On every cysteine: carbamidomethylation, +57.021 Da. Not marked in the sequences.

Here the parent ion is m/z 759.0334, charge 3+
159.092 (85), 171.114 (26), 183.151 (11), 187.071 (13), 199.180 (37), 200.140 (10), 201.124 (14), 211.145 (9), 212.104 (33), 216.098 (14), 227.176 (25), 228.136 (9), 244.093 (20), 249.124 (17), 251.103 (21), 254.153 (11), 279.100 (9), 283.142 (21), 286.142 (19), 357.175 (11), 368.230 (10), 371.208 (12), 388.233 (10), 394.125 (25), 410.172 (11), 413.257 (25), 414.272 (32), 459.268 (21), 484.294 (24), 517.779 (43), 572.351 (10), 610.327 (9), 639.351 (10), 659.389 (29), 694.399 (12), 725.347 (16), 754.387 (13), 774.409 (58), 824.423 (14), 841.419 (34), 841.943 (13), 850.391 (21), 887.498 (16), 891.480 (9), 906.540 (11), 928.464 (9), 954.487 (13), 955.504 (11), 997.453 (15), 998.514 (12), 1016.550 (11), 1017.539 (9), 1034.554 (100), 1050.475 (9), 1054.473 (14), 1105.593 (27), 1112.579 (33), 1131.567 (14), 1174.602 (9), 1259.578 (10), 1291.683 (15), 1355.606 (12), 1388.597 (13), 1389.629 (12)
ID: ENHPCVIFFDEIDSIAVNR (secure, 99%)
Modifications: only the fixed ones | Cleavages seen: 11 of 18 | Order taken from the database: E1-N2, H3-I7, V17-R19
Ions assigned:
a2+ 216.098
b2+ 244.093
y3-NH3+ 371.208
y3+ 388.233
int FFD 410.172
y4+ 459.268
y5+ 572.351
y6+ 659.389
y7+ 774.409
b7+ 850.391
y8+ 887.498
b8+ 997.453
y9-H2O+ 998.514
y9+ 1016.550
y10+ 1131.567
b11+ 1388.597
Another precursor seems to contribute: LLWAPIVDSVYNK, charge 2, m/z 759.42; its peaks: b2+ 227.176, b3+ 413.257, b4+ 484.294, y6+ 725.347, y9+ 1034.554, y10+ 1105.593

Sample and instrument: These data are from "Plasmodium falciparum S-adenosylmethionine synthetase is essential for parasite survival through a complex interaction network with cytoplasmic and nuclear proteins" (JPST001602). Recorded for this sample: organism: Plasmodium falciparum; strain: NF54; extract: streptavidin pull-down of biotinylated proteins; method: nanoLC-MS/MS Orbitrap Exploris 480 DDA positive mode. The peptides come from proteins digested with trypsin. Peptides were fragmented with HCD.